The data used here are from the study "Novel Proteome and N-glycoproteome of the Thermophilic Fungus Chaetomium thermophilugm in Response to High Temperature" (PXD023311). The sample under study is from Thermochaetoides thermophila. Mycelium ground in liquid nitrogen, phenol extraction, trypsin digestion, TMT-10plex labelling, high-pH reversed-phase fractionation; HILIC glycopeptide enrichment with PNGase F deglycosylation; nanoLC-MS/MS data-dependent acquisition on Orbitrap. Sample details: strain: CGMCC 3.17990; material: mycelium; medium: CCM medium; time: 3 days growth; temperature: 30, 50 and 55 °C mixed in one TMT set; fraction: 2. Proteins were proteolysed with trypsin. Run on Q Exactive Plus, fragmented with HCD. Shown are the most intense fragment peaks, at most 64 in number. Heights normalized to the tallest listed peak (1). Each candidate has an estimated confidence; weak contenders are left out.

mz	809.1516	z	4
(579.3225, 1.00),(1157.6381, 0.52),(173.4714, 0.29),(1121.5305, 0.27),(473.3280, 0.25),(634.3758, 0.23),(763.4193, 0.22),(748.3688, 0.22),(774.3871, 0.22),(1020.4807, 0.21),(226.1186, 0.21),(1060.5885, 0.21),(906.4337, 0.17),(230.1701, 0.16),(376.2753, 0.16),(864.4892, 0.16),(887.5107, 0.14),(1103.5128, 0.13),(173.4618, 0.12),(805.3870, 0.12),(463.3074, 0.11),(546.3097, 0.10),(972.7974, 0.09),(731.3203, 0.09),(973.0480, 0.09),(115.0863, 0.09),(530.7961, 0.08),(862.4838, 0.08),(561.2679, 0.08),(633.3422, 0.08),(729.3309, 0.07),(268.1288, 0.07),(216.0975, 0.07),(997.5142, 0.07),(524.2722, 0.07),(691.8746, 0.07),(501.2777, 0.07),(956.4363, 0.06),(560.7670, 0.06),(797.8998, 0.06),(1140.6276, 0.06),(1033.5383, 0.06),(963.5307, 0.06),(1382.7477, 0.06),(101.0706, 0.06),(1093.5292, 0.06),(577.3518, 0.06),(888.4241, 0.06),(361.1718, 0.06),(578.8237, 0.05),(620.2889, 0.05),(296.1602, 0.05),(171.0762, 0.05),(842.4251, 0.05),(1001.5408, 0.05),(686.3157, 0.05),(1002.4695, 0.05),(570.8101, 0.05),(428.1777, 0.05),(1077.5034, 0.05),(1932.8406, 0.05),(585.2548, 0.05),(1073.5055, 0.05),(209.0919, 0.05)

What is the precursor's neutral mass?
The expression (m/z − 1.00728) × 4 evaluates to 3232.577 Da.

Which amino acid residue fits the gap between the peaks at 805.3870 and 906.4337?
Between the peaks lies a gap of 101.0467, matching threonine (T), for which the residue mass is 101.0477.

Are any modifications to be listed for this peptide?
Yes, the peptide bears a TMT 6/10/11-plex tag on the N-terminus, deamidation on N5 and a TMT 6/10/11-plex tag on K27.

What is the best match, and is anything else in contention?
  [+229.1629]-NTTSN[+0.9840]GTNTPSTSTEQPQPPTVEGNSK[+229.1629]	high

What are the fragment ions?
- 376.28: y1+
- 463.31: y2+
- 577.35: y3+
- 634.38: y4+
- 763.42: y5+
- 862.48: y6+
- 963.53: y7+
- 1060.59: y8+
- 530.80: y8++
- 1157.64: y9+
- 579.32: y9++
- 1382.75: y11+
- 691.87: y11++
- 546.31: b3+
- 633.34: b4+
- 748.37: b5+
- 805.39: b6+
- 906.43: b7+
- 1020.48: b8+
- 1121.53: b9+
- 570.81: y9-NH3++
- 888.42: b7-H2O+
- 1002.47: b8-H2O+
- 1103.51: b9-H2O+
- 1093.53: a9+
- 216.10: int TN
- 226.12: int QP
- 296.16: int PPT
- 524.27: int PPTVE
- 101.07: Imm-Q
- 230.17: tag ion

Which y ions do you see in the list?
y1, y2, y3, y4, y5, y6, y7, y8, y9 and y11.